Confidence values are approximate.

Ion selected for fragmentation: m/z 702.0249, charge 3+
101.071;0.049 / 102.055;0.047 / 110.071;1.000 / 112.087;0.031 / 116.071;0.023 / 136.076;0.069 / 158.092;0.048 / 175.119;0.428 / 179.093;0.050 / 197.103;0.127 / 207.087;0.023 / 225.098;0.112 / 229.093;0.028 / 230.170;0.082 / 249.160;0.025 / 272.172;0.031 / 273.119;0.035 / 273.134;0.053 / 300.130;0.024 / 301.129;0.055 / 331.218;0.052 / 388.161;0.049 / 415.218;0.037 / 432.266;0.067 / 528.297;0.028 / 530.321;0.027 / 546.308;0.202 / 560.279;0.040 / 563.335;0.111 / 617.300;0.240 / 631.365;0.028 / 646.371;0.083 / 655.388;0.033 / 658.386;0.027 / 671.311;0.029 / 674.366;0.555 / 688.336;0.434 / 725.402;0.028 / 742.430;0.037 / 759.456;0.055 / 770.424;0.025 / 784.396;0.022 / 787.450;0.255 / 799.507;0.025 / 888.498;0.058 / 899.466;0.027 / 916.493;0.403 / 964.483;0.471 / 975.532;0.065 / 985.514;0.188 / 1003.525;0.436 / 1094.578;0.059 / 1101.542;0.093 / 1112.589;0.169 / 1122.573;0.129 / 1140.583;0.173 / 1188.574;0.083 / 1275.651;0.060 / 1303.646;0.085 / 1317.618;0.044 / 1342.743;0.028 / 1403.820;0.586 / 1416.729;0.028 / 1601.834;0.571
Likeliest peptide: (+229.16)-TTNQLESHYLAGGNVDR
Conf.: 99%
Precursor mass error: -0.9 ppm | Bond coverage: 13 of 16 | Species: Staphylococcus aureus | Peptide ends: one end was not made by the enzyme
Interpreted peaks:
ion	m/z
y1	175.119
y5	560.279
y6	617.300
y7	688.336
y9	964.483
y10	1101.542
y11	1188.574
y12	1317.618
b1	331.218
b2	432.266
b3	546.308
b4	674.366
b5	787.450
b6	916.493
b7	1003.525
b8	1140.583
b9	1303.646
b10	1416.729
y1-NH3	158.092
y2-NH3	273.119
y7-NH3	671.311
y8-NH3	784.396
b3-H2O	528.297
b5-NH3	770.424
b6-NH3	899.466
b7-H2O	985.514
b8-H2O	1122.573
a4	646.371
a5	759.456
a6	888.498
a7	975.532
a8	1112.589
a9	1275.651
int. SH-CO	197.103
int. SH-H2O	207.087
int. SH	225.098
int. GGN	229.093
int. HY-CO	273.134
int. AGGN	300.130
int. HY	301.129
int. SHY	388.161
Q immonium	101.071
E immonium	102.055
H immonium	110.071
R-NH3 immonium	112.087
Y immonium	136.076
tag ion	230.170

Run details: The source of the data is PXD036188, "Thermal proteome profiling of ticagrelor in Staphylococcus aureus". The sample originates from Staphylococcus aureus. Recorded for this sample: tmt mix: ticagrelor doses and temperatures (2D thermal proteome profiling). Peptides were produced with trypsin as the protease. The measurements were made on Q Exactive.